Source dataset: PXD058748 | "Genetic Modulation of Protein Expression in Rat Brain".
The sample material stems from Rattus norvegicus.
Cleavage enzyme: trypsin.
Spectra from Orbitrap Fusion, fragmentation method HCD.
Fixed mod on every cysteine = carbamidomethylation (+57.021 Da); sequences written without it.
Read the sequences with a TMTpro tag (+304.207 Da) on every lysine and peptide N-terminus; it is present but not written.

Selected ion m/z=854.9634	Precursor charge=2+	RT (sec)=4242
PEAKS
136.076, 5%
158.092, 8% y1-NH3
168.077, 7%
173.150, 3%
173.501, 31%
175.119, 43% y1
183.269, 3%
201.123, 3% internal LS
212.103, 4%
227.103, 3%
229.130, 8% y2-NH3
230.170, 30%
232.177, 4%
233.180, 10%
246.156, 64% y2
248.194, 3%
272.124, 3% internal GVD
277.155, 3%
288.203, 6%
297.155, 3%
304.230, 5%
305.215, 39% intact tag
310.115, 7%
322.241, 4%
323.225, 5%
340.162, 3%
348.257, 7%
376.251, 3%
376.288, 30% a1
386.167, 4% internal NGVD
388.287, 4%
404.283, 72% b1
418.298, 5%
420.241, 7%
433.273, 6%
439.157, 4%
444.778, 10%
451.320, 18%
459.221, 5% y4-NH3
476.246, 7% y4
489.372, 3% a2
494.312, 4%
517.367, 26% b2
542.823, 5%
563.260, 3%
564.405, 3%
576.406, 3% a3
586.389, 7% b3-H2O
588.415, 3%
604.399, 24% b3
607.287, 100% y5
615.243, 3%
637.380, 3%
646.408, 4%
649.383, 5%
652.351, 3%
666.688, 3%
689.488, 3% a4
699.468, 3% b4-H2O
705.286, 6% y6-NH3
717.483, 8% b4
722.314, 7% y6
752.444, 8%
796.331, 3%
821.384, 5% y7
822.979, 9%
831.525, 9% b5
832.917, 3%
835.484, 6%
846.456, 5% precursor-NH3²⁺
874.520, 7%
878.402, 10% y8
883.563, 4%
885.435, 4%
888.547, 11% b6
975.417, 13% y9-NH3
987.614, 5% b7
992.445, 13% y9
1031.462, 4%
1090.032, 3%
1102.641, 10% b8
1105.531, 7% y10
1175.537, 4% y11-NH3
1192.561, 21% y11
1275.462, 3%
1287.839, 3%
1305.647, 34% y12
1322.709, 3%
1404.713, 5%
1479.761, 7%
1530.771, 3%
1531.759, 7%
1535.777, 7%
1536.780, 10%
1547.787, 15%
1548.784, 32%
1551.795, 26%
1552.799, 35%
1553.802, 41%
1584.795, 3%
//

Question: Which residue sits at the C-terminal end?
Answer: That is arginine (R).

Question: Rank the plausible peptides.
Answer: VLSINGVDMTEAR
Confidence: high

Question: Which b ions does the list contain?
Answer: b1, b2, b3, b4, b5, b6, b7 and b8.